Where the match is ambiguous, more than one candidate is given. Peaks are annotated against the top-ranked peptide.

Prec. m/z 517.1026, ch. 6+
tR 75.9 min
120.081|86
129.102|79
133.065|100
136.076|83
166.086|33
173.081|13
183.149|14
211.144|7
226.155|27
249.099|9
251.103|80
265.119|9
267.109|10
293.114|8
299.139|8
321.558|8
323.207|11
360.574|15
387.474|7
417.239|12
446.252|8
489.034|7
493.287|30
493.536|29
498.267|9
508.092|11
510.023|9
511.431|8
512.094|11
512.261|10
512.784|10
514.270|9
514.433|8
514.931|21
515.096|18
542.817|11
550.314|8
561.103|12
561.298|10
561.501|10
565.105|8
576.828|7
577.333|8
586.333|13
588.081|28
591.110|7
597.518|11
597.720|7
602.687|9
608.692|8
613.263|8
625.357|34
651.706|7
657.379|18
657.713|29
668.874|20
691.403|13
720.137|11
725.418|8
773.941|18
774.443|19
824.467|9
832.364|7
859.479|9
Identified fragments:
| m/z | ion |
|---|---|
| 166.086 | y1 |
| 512.784 | y8++ |
| 576.828 | y9++ |
| 625.357 | y10++ |
| 417.239 | y10+++ |
| 668.874 | y11++ |
| 446.252 | y11+++ |
| 725.418 | y12++ |
| 773.941 | y13++ |
| 824.467 | y14++ |
| 657.379 | y17+++ |
| 613.263 | b9++ |
| 859.479 | y7-H2O |
| 251.103 | a2 |
| 514.270 | precursor-NH3^6 |
| 323.207 | PPK internal |
| 120.081 | imm. F |
| 136.076 | imm. Y |
| 514.433 | precursor-NH3^6 iso1 |
| 577.333 | y9++ iso1 |
| 657.713 | y17+++ iso1 |
| 774.443 | y13++ iso1 |
Ranking:
1. DYEHKYYEPPKTPLSPKFNARELKF (fairly confident, 90%)
Modified residues: none
Molecular formula: C146H213N35O40
Calculated mass: 3096.5709 Da
Matched intensity: 45%
Protein match: Talin-1 isoform X1 (LOC113499982, A0A7E5W6Y1)
Observed mass: 3096.572 Da
Order not fixed by the main ion series: D1-E8, P10-K11, F18-K24

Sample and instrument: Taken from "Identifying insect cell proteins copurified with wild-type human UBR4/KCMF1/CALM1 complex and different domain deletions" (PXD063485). The sample under study is from Trichoplusia ni. Sample details: strain: High Five cells; material: purified recombinant human UBR4/KCMF1/CALM1 complex with copurified insect proteins; extract: HisTrap affinity and size-exclusion purification. enzyme=Asp-N. The fragmentation method was HCD, and the measurements were made on Orbitrap Exploris 480.